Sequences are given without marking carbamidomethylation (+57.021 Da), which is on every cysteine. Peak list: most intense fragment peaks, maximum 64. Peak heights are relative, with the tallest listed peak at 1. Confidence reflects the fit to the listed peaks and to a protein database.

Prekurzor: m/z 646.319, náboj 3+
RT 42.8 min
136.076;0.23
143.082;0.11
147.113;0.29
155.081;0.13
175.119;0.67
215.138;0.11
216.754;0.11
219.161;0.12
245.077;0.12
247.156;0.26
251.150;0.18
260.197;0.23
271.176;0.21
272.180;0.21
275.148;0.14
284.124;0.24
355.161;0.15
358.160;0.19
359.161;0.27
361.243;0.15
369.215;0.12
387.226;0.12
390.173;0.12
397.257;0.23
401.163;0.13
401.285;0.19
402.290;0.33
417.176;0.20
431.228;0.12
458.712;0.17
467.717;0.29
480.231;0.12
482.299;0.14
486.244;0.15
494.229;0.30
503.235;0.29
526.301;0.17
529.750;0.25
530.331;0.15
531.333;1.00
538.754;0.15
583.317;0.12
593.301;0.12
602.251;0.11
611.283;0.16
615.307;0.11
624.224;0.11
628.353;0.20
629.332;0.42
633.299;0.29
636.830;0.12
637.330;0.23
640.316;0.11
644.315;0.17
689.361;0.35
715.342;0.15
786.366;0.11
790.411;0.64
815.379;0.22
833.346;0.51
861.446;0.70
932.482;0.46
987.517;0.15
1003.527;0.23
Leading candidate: [Acetyl]-LHDKDPGEAAATYEHIK 60%
Fragment assignments: Y immonium 136.08 | y1 147.11 | y2 260.20 | b2-H2O 275.15 | int(PGE) 284.12 | int(PGEA) 355.16 | b3-H2O 390.17 | y3 397.26 | y7++ 431.23 | b8-H2O++ 458.71 | b8++ 467.72 | b9-H2O++ 494.23 | b9++ 503.24 | y4 526.30 | b10-H2O++ 529.75 | b10++ 538.75 | b5-H2O 633.30 | precursor-H2O+++ 640.32 | y5 689.36 | y6 790.41 | y7 861.45 | y8 932.48 | y9 1003.53

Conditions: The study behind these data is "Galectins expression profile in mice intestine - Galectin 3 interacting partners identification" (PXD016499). The sample analysed here came from Mus musculus. Recorded for this sample: strain: C57BL/6; material: jejunum enterocytes. The sample was digested using trypsin. Peptide fragmentation: HCD.